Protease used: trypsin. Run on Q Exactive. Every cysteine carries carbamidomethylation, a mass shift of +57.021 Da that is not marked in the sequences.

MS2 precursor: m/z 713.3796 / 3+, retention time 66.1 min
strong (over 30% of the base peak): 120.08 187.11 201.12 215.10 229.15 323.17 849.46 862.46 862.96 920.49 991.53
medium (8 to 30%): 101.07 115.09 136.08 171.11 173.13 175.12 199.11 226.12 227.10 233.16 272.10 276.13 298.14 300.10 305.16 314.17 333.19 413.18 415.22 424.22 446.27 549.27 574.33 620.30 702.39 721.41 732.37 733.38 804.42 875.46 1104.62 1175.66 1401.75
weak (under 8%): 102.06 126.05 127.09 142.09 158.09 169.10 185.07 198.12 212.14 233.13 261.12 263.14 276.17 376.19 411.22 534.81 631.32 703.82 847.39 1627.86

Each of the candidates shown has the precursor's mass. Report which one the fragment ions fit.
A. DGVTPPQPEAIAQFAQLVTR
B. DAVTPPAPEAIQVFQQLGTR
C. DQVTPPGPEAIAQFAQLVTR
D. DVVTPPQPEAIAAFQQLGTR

Pick D, DVVTPPQPEAIAAFQQLGTR.

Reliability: 99%
Marked peaks: 101.07 -> imm(Q); 102.06 -> imm(E); 120.08 -> imm(F); 158.09 -> y1-NH3; 171.11 -> LG internal; 173.13 -> VT-CO internal; 175.12 -> y1; 187.11 -> a2; 198.12 -> PQ-CO internal; 199.11 -> TP internal; 201.12 -> VT internal; 215.10 -> b2; 226.12 -> PQ internal; 227.10 -> PE internal; 276.13 -> FQ internal; 276.17 -> y2; 298.14 -> PEA internal; 314.17 -> b3; 323.17 -> PPQ internal; 333.19 -> y3; 411.22 -> PEAI internal; 415.22 -> b4; 424.22 -> TPPQ internal; 446.27 -> y4; 549.27 -> PPQPE internal; 574.33 -> y5; 620.30 -> PPQPEA internal; 702.39 -> y6; 849.46 -> y7; 862.46 -> y16++; 862.96 -> y16++ M+1; 920.49 -> y8; 991.53 -> y9; 1104.62 -> y10; 1175.66 -> y11; 1401.75 -> y13